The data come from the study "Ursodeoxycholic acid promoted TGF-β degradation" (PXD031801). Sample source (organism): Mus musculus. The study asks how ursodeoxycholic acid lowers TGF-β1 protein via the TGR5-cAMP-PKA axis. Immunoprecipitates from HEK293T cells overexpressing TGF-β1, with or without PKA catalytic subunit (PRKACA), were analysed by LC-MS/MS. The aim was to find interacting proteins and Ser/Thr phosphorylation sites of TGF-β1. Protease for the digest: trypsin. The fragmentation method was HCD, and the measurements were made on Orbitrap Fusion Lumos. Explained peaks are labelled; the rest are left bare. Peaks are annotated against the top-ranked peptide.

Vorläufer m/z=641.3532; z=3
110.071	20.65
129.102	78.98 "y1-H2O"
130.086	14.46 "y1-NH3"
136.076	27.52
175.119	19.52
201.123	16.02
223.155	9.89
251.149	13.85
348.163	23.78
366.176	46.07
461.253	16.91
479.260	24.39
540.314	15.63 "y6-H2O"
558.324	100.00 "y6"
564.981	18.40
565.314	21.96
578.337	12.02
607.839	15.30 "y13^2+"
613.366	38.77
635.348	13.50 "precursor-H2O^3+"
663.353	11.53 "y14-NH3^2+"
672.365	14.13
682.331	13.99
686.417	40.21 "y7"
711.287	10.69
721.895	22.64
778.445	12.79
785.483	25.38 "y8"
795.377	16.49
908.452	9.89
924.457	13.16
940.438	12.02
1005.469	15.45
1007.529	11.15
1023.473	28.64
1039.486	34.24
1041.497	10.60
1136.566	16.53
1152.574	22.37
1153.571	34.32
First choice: [Gln->pyro-Glu]-QVQLQQSGGDLVKPGGSLK
Match confidence: 60%
Close rivals: something unlisted 40%
Probable co-eluting peptide: KLDELYGTWR, 2+, precursor 640.84. Ions: 175.12 -> y1, 682.33 -> y5, 924.46 -> y7, 1039.49 -> y8, 1152.57 -> y9